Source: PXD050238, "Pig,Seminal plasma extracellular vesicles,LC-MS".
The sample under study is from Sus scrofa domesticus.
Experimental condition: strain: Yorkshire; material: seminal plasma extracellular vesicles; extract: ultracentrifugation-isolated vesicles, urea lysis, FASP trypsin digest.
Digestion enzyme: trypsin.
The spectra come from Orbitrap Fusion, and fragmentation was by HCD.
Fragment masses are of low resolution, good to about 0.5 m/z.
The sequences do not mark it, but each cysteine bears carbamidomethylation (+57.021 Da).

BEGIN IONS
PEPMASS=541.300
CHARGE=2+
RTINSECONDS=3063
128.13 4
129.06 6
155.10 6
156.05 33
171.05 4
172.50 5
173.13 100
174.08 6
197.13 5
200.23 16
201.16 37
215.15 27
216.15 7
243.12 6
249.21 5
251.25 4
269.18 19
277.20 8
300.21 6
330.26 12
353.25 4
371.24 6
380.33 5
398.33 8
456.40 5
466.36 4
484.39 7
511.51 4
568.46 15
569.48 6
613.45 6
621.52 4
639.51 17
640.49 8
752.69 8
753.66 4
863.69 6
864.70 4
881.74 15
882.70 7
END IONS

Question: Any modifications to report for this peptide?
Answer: No.

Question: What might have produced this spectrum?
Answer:
1) TVELAGLELH (99%)

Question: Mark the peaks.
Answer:
- 156.05: y1
- 173.13: a2
- 201.16: b2
- 251.25: y2-H2O
- 269.18: y2
- 330.26: b3
- 380.33: y3-H2O
- 398.33: y3
- 511.51: y4
- 568.46: y5
- 569.48: y5 isotope
- 621.52: y6-H2O
- 639.51: y6
- 640.49: y6 isotope
- 752.69: y7
- 753.66: y7 isotope
- 863.69: y8-H2O
- 864.70: y8-H2O isotope
- 881.74: y8
- 882.70: y8 isotope

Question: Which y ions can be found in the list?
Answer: y1, y2, y3, y4, y5, y6, y7 and y8.

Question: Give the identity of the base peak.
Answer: The signal at m/z 173.13 corresponds to a2, namely the first 2 residues (TV), charge 1+, minus CO.